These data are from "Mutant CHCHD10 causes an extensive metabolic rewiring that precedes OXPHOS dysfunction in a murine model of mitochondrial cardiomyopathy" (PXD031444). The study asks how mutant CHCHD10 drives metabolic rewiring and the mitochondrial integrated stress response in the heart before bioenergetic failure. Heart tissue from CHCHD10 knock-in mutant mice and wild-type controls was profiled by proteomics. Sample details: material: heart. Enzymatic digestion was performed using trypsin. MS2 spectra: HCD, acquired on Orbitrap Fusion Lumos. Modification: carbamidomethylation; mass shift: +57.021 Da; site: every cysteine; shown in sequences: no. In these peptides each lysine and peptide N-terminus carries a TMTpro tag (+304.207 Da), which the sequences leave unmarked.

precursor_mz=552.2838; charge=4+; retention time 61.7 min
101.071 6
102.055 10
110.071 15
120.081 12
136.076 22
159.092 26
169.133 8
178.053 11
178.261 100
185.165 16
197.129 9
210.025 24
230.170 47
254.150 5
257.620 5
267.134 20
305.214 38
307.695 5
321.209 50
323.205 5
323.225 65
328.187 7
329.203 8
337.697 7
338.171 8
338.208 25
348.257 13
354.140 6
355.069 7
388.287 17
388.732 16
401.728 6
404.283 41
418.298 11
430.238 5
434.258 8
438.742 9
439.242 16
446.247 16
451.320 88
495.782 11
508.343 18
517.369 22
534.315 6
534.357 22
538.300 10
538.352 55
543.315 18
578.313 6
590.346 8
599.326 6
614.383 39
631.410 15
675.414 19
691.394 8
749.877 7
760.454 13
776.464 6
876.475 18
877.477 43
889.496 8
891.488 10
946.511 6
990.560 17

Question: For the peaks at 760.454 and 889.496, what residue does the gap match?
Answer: For a gap of 129.042, the match is glutamate (E), with residue mass 129.043.

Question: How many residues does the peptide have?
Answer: It has 12 residues.

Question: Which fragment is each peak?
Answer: y1 (451.320), y2 (614.383), y2++ (307.695), b1 (404.283), b2 (517.369), b3 (631.410), b4 (760.454), b5 (889.496), imm(Q) (101.071), imm(E) (102.055), imm(Y) (136.076), imm(W) (159.092), tag ion (305.214)

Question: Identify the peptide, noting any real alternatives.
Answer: VLNEECDQNWYK
Match confidence: near certain, 99%